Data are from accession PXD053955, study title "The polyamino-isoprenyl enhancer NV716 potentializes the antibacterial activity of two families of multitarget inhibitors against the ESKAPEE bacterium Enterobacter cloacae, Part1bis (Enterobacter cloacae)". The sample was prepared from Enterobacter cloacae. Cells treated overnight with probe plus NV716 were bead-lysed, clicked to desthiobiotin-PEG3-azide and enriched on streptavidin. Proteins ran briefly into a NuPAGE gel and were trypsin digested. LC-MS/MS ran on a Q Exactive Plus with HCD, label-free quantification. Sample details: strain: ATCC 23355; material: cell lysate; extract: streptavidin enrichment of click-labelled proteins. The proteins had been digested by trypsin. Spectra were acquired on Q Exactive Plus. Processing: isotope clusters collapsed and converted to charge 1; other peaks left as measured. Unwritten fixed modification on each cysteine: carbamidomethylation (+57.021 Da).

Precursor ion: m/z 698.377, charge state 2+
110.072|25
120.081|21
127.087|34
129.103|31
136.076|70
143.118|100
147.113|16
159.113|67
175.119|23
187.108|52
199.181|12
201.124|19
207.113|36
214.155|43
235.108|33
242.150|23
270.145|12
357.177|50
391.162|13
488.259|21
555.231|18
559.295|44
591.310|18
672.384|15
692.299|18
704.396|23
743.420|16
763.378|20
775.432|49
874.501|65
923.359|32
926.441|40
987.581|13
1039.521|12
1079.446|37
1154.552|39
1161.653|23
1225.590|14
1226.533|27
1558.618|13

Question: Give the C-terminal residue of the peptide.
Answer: K, lysine.

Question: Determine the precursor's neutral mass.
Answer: A neutral mass of 1394.739 Da follows from (m/z − 1.00728) × 2.

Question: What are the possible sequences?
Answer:
  YASSIVALNATTGK, 99%

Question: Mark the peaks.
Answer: 129.103 [y1-H2O], 136.076 [Imm-Y], 147.113 [y1], 187.108 [y2-NH3], 207.113 [a2], 235.108 [b2], 391.162 [b4-H2O], 591.310 [y6], 704.396 [y7], 775.432 [y8], 874.501 [y9], 987.581 [y10], 1161.653 [y12]

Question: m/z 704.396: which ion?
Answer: That peak, m/z 704.396, is y7: the last 7 residues (LNATTGK), charge 1+.